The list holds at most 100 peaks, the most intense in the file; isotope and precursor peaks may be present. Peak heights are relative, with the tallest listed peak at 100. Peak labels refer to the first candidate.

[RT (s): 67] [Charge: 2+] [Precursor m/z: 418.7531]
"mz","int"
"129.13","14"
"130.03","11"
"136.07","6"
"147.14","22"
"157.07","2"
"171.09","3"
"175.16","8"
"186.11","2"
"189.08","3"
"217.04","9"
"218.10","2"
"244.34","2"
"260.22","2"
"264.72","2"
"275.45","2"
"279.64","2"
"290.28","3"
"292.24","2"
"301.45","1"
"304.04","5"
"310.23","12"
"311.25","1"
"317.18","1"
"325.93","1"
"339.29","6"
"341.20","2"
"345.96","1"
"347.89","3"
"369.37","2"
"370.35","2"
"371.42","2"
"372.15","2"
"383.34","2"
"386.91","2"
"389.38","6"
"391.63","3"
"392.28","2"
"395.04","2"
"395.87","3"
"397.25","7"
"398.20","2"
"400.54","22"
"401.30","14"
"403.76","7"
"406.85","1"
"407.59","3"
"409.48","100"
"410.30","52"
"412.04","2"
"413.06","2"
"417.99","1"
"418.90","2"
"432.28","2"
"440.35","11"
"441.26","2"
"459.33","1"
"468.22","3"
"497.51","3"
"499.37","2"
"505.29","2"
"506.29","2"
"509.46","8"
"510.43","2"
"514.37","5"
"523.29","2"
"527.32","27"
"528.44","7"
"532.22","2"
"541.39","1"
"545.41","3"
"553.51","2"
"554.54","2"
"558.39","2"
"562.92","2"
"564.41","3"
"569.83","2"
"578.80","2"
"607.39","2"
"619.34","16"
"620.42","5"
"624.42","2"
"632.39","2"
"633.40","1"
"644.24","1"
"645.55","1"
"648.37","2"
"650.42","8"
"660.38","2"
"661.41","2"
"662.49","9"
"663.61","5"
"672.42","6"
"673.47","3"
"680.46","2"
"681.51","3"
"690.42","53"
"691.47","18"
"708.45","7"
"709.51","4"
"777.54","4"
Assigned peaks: 409.48 p-H2O++, 690.42 b6, 527.32 b5, 147.14 y1, 691.47 b6 isotope, 129.13 a1 or y1-H2O, 310.23 y2, 440.35 b4, 662.49 y6-H2O or a6, 528.44 b5 isotope, 397.25 y3, 136.07 Y immonium, 672.42 b6-H2O, 468.22 y4, 564.41 y5-NH3, 499.37 a5, 398.20 y3 isotope, 441.26 b4 isotope
Top candidate: RVLASYK
Match confidence: 95%
PTMs: none; Molecular formula: C38H65N11O10; Share of listed intensity explained: 49%; Backbone bonds with an ion: 4 of 6; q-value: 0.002; Protein match: GTP-binding protein, putative (Tb09.211.0810, Q38E75); Position in protein: 21-27; Order not fixed by the main ion series: R1-L3

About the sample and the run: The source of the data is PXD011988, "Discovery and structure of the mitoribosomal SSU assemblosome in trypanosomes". The sample derives from Trypanosoma brucei brucei TREU927. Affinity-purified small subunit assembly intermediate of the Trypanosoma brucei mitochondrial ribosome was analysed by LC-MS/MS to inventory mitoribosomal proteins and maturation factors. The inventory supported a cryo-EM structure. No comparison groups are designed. Sample details: strain: TREU927; material: affinity-purified mitoribosomal small subunit assembly intermediate. Protease: trypsin. The spectra were recorded on LTQ Orbitrap Elite. The fragment scans are low resolution (about ±0.5 m/z).